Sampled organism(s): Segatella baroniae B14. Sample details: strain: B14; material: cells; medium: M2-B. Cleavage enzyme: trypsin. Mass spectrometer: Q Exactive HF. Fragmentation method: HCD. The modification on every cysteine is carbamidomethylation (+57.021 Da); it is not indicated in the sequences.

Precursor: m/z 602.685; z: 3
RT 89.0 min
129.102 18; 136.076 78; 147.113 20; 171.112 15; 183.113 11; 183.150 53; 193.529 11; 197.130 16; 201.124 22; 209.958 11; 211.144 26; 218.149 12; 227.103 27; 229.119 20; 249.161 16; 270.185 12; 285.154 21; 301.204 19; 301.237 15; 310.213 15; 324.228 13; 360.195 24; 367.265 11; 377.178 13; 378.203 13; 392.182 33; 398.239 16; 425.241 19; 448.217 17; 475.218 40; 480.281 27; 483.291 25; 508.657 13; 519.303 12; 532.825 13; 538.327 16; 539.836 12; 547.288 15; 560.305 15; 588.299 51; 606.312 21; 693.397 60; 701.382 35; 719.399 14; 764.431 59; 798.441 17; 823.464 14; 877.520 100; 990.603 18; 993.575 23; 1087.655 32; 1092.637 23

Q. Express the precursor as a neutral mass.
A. 1805.033 Da, obtained as 3 × (m/z − 1.00728).

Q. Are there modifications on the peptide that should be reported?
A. Nope.

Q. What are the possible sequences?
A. LDYLTIPILANVYVAK [firm]

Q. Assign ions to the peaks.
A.
147.113,y1
218.149,y2
480.281,y4
693.397,y6
764.431,y7
877.520,y8
990.603,y9
1087.655,y10
229.119,b2
392.182,b3
606.312,b5
719.399,b6
129.102,y1-H2O
588.299,b5-H2O
701.382,b6-H2O
798.441,b7-H2O
201.124,a2
171.112,VA internal
183.150,IP-CO internal
211.144,IP internal
285.154,ANV internal
324.228,IPI internal
360.195,YLT-H2O internal
378.203,YLT internal
398.239,LANV internal
448.217,ANVY internal
136.076,Imm-Y

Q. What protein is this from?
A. Outer membrane protein beta-barrel domain-containing protein (PBR_0125, D8DXU0), residues 147 to 162.

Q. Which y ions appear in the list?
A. y1, y2, y4, y6, y7, y8, y9 and y10.